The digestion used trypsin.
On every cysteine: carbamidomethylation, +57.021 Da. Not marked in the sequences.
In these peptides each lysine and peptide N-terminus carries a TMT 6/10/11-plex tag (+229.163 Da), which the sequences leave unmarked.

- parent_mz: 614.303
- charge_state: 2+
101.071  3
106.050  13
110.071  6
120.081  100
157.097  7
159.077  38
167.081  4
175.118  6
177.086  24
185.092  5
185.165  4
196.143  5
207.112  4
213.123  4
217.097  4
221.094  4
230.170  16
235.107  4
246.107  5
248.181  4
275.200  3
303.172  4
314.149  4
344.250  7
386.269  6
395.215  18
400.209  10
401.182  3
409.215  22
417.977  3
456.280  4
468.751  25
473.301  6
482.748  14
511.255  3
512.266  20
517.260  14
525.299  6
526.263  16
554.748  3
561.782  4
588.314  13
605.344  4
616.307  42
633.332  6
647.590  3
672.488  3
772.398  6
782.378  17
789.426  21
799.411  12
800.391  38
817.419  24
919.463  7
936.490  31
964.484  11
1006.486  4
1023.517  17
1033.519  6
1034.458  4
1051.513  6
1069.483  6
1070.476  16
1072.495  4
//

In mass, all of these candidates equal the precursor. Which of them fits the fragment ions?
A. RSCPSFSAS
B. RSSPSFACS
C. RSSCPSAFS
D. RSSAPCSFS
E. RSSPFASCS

RSCPSFSAS, option A.

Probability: 0.99
Identified fragments:
y1	106.05
imm. F	120.08
int(PS-CO)	157.10
y2-H2O	159.08
int(PS-H2O)	167.08
y2	177.09
int(PS)	185.09
int(SF-CO)	207.11
int(SF-H2O)	217.10
intact tag	230.17
int(SF)	235.11
y3-H2O	246.11
b1	386.27
b5-H2O^2	400.21
b5^2	409.22
b2-NH3	456.28
b2	473.30
b6^2	482.75
b7-H2O^2	517.26
b7^2	526.26
b8^2	561.78
a3	605.34
b3-NH3	616.31
b3	633.33
a5	789.43
b5-H2O	799.41
b5-NH3	800.39
b5	817.42
a6	936.49
b6	964.48
a7	1023.52
b7-H2O	1033.52
b7	1051.51